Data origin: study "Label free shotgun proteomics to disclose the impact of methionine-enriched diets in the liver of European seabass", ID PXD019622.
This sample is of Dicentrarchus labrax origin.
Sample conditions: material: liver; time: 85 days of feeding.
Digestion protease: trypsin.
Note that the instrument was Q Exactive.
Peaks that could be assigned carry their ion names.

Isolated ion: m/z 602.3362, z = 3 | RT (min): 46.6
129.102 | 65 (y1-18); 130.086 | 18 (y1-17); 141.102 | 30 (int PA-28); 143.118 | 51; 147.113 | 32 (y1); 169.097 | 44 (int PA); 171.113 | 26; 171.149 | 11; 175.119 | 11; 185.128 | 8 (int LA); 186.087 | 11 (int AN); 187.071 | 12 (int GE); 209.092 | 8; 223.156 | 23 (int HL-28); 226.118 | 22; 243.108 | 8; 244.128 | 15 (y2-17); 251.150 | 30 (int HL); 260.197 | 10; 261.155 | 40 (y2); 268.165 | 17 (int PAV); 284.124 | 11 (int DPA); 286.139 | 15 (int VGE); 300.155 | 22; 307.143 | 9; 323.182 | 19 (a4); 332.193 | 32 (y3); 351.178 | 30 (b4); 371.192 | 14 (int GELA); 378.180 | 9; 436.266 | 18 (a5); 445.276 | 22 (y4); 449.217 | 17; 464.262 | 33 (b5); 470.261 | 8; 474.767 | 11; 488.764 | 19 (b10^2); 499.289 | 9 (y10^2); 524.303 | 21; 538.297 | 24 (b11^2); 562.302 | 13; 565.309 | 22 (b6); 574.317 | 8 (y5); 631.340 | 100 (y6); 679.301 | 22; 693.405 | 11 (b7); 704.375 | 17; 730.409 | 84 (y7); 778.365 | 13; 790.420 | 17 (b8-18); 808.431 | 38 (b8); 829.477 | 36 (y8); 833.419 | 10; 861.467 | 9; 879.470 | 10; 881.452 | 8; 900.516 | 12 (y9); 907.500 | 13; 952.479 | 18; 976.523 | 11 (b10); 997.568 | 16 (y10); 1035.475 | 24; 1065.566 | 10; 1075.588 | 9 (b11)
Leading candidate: GGVHLTKDPAVVGELANK
Confidence: firm
Chemical formula: C79H133N23O25 | Calculated mass: 1803.9843 Da | Mass error: +1.4 ppm | Intensity explained: 70% | From protein: Succinate--CoA ligase [GDP-forming] subunit beta, mitochondrial (SUCLG2, A0A8P4GB30) | Location: 111-128 | Observed mass: 1803.987 Da | Order taken from the database: G1-H4
Apparently also in the isolation window: LGEQVC[Carbamidomethyl]AC[Carbamidomethyl]IR (2+, m/z 603.29): b2 171.113, y1 175.119, b3 300.155, y5 679.301, y6 778.365, y8 1035.475